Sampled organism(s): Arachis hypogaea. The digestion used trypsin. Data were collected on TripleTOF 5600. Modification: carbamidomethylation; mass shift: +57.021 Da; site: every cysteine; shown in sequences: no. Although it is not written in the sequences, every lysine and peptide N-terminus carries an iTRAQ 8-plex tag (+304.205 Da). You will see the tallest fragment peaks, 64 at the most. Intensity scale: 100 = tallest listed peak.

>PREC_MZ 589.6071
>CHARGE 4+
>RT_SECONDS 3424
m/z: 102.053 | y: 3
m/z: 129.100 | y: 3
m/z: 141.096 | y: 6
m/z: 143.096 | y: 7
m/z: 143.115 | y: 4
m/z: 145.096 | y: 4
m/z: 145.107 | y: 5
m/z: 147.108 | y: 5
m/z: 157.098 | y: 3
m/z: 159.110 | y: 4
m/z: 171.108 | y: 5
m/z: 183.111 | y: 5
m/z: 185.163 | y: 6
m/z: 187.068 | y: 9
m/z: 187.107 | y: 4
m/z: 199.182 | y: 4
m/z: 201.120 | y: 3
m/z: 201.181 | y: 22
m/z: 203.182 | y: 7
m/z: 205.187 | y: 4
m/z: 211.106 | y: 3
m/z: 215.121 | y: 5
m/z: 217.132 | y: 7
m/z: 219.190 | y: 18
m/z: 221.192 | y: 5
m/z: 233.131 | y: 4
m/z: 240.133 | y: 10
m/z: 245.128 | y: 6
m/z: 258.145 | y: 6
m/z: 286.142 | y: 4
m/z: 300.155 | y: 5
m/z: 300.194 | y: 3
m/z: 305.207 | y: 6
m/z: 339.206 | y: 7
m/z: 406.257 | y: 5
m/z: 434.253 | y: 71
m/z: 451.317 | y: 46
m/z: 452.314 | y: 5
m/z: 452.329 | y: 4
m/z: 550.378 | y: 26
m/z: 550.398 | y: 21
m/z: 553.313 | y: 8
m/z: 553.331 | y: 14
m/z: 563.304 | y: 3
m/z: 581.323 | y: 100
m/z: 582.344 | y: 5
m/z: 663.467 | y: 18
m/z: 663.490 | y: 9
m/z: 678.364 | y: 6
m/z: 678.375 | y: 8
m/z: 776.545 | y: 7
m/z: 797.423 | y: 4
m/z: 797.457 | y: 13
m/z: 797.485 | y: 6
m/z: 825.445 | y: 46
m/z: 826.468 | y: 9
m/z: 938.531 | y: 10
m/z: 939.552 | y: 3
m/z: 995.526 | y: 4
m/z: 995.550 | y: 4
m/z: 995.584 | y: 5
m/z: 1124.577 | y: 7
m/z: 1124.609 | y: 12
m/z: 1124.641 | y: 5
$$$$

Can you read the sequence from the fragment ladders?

The 4+ precursor at m/z 589.6071 corresponds to a neutral mass of 2354.399 Da.

y ions, from the C-terminus, starting at water plus a proton (19.018):
y1 451.317: +432.299 = K(+304.21)
y2 550.378: +99.061 = V
y3 663.467: +113.089 = L/I
y4 776.545: +113.078 = L/I
What remains between the final y ion and the whole peptide (MH+)? 1578.86 = a gap that this step does not resolve

b-ion series, N-terminus onward, starting at 1.007 (a proton):
b1 434.253: +433.246 = E with the terminal +304.21
b2 581.323: +147.070 = F
b3 678.375: +97.052 = P
b4 825.445: +147.070 = F
b5 938.531: +113.086 = L/I
b6 995.550: +57.019 = G
b7 1124.609: +129.059 = E

Joining the ladders at b 1124.609 and y 776.545: 455.26 = a gap that this step does not resolve

These singly charged ions give only part of the sequence: EFPFLGE<gap 455.26>LLVK. Each L may be isoleucine.

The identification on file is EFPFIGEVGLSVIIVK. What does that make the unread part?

VGLSV weighs 455.274, for the gap of 455.26.
The whole peptide comes to 2354.407 Da, against 2354.399 measured.

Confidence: 0.99
Peak annotations:
int. VG	157.098
int. SV	187.107
int. FP-CO	217.132
int. GLS-H2O	240.133
int. FP	245.128
int. GLS	258.145
int. IGE	300.155
int. LSV	300.194
a1	406.257
b1	434.253
y1	451.317
y2	550.378
a2	553.331
b2-H2O	563.304
b2	581.323
y3	663.467
b3	678.375
y4	776.545
b4	825.445
b5	938.531
b6	995.550
b7	1124.609